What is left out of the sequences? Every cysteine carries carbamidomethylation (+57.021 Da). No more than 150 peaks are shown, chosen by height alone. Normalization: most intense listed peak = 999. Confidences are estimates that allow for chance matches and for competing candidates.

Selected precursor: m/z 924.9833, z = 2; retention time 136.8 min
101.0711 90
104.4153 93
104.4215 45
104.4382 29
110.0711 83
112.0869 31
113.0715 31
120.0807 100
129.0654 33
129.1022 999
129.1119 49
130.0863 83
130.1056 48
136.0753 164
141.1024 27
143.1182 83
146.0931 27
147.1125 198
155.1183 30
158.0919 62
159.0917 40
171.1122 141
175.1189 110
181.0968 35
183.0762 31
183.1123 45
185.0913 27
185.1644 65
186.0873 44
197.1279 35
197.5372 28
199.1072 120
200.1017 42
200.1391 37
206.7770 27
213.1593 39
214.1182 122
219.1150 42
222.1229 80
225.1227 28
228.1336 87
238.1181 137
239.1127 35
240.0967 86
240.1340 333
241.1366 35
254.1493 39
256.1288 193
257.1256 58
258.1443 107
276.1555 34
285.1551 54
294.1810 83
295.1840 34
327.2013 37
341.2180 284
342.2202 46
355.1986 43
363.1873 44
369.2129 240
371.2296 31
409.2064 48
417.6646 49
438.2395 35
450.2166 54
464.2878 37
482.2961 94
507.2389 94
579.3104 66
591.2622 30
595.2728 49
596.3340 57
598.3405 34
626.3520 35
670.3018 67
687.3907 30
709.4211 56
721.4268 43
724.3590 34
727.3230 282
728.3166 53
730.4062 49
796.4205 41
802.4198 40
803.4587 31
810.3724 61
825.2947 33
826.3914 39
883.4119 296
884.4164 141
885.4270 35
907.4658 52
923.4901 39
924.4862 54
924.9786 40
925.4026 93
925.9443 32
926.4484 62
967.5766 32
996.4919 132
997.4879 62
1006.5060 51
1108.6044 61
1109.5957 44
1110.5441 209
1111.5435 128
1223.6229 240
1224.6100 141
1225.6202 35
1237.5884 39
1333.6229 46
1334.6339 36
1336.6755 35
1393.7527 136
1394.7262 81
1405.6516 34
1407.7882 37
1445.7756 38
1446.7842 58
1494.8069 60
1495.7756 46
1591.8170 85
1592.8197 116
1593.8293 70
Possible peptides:
- EKPTGIINLGVGYGSSEK (0.90)
Calculated mass: 1847.9629 Da
Precursor error: -5.9 ppm
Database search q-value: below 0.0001
Taxon: Bordetella bronchiseptica
Precursor neutral mass: 1847.952 Da
Residues the ladder does not order: E1-K2, T4-I6
Annotated peaks:
129.10: y1-H2O
240.13: b2-H2O
883.41: y9
341.22: IIN internal
727.32: y7
369.21: PTGI internal
1223.62: y12
1110.54: y11
147.11: y1
256.13: PTG internal
136.08: Y immonium
884.42: y9 iso1
238.12: PTG-H2O internal
996.49: y10
1111.54: y11 iso1
214.12: GVG internal
1592.82: y16 iso1
258.14: b2
507.24: y5
482.30: PTGII internal
1591.82: y16
130.09: y1-NH3
1593.83: y16 iso2
670.30: y6
997.49: y10 iso1
450.22: y4
285.16: NLG internal
130.11: y1-H2O iso1
342.22: IIN internal iso1
363.19: y3
721.43: b7-H2O
355.20: b3
796.42: y16^2
826.39: y8
327.20: a3
438.24: b4-H2O
885.43: y9 iso2
241.14: b2-H2O iso1
626.35: b6
276.16: y2

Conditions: Source organism: Bordetella bronchiseptica. Conditions of this sample: material: cells; medium: Stainer-Scholte medium. Digestion was done with trypsin. The instrument in this experiment was Q Exactive.